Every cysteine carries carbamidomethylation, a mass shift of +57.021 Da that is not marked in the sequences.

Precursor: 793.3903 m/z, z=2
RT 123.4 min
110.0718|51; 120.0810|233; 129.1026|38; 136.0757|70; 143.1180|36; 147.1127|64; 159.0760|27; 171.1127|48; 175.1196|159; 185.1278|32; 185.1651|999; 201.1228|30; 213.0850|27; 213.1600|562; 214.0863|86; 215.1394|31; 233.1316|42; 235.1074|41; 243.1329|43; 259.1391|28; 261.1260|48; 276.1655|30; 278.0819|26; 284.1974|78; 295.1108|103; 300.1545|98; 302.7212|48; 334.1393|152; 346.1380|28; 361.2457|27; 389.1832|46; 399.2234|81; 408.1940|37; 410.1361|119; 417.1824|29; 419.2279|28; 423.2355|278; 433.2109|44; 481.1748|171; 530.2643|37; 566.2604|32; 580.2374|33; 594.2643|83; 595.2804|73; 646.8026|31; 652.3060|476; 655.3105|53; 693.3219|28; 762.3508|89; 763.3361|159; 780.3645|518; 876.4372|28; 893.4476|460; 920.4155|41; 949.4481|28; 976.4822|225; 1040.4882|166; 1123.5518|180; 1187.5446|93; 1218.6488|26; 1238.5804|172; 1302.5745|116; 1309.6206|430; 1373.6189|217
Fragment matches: y1 175.1196 | y2 276.1655 | y3 423.2355 | y5 595.2804 | y6 652.3060 | y7 780.3645 | y8 893.4476 | y9 1040.4882 | y10 1187.5446 | y11 1302.5745 | y12 1373.6189 | b2 213.1600 | b3 284.1974 | b4 399.2234 | b6 693.3219 | y2-NH3 259.1391 | y7-H2O 762.3508 | y7-NH3 763.3361 | y9-CH4SO 976.4822 | y10-CH4SO 1123.5518 | y11-CH4SO 1238.5804 | y12-CH4SO 1309.6206 | a2 185.1651 | int IA 185.1278 | int M(+15.99)I-CO 233.1316 | int M(+15.99)I 261.1260 | int FM(+15.99) 295.1108 | int IAD 300.1545 | int ADF 334.1393 | int M(+15.99)IQ 389.1832 | int FM(+15.99)I 408.1940 | int DFM(+15.99) 410.1361 | int ADFM(+15.99) 481.1748 | imm. F 120.0810
Interpretation: VIADFM(+15.99)IQGGDFTR [almost certain, 99%]
Calculated mass: 1584.7606 Da; Precursor mass error: +3.4 ppm; Intensity explained: 85%; Cleavages seen: 11 of 13; Organism: Caenorhabditis elegans; Observed mass: 1584.766 Da; Order not shown by the fragments: V1-I2, G10-D11

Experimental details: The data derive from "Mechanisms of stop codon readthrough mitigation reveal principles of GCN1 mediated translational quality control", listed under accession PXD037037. The study covers Caenorhabditis elegans and Homo sapiens. The proteins were cleaved with trypsin. The spectra come from Q Exactive HF, and fragmentation was by HCD.